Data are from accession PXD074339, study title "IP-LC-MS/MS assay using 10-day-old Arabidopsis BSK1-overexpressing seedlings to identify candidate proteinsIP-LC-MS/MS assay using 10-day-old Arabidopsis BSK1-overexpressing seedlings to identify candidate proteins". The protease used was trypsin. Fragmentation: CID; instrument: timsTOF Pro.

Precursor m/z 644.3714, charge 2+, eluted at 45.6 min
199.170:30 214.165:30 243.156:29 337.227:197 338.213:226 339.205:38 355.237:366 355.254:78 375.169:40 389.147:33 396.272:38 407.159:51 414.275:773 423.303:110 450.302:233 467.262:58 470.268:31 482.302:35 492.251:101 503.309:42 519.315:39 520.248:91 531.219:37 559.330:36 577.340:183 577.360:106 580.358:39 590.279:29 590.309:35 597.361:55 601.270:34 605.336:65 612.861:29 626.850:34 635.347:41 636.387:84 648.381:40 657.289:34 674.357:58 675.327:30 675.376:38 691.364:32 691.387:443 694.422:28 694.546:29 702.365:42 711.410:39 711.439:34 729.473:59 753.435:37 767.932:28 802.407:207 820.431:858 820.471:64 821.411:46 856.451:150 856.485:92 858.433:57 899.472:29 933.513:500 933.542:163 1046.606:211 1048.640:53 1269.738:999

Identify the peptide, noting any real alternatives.
- QLLLENYPLGK - very high, 99%

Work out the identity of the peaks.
{"y7": 820.431, "y4": 414.275, "y8": 933.513, "y6": 691.387, "b3": 355.237, "b3-NH3": 338.213, "y9": 1046.606, "y7-H2O": 802.407, "b3-H2O": 337.227, "y5": 577.340, "int LENY": 520.248, "y6-NH3": 674.357, "y8++": 467.262, "b5": 597.361, "int ENY": 407.159, "int NYP": 375.169, "b6": 711.410, "int ENY-H2O": 389.147, "int LLEN": 470.268}

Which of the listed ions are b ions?
b3, b5 and b6.

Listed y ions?
y4, y5, y6, y7, y8 and y9.